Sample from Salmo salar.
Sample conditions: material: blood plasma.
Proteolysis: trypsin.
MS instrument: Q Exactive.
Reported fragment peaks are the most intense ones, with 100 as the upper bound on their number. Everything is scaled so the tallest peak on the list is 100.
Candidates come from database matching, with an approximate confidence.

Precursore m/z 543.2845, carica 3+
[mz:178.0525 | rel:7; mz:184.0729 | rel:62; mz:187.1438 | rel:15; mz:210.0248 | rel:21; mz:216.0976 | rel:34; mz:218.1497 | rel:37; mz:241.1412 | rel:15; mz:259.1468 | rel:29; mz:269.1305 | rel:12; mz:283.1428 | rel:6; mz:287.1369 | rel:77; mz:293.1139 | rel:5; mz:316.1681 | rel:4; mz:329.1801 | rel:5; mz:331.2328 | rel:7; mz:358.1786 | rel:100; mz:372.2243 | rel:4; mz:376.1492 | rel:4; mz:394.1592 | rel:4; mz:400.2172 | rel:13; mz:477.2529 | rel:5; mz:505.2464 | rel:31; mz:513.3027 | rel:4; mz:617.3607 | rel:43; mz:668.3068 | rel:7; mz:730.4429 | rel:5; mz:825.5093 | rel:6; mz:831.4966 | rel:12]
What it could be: {"(+26.02)-LM(+15.99)AFYETISQAIKA": 0.90}
Calculated monoisotopic mass: 1626.8327 Da
Share of listed intensity explained: 62%
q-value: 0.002
From protein: Apolipoprotein A-I (APOA1, B5XBH3)
Location: 249-262
Species: Salmo salar
Measured neutral mass: 1626.832 Da
Order not fixed by the main ion series: L1-A3, S9-A11, K13-A14
Explained peaks:
mz,ion
216.0976,int. SQ
218.1497,y2
259.1468,a2
269.1305,b2-H2O
293.1139,int. YE
329.1801,int. ISQ
331.2328,y3
358.1786,b3
376.1492,int. YET-H2O
394.1592,int. YET
400.2172,int. ISQA
477.2529,a4
505.2464,b4
513.3027,y5-NH3
617.3607,y6
668.3068,b5
730.4429,y7
831.4966,y8